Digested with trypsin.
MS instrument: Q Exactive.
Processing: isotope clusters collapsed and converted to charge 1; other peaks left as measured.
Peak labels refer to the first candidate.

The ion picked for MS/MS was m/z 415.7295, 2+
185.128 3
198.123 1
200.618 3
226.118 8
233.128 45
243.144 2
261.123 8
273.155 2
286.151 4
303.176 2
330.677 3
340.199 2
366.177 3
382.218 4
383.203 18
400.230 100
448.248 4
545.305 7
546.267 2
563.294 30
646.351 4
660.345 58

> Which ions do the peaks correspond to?
internal PQ-CO: 198.123
internal PQ: 226.118
internal PY-CO: 233.128
internal PY: 261.123
y2-NH3: 286.151
y2: 303.176
y5²⁺: 330.677
y3-H2O: 382.218
y3-NH3: 383.203
y3: 400.230
y4-NH3: 546.267
y4: 563.294
y5: 660.345

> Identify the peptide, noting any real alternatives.
AVPYPQR (confidence 99%)

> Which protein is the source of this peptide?
Beta-casein (CSN2, P02666, Bos taurus), residues 192 to 198.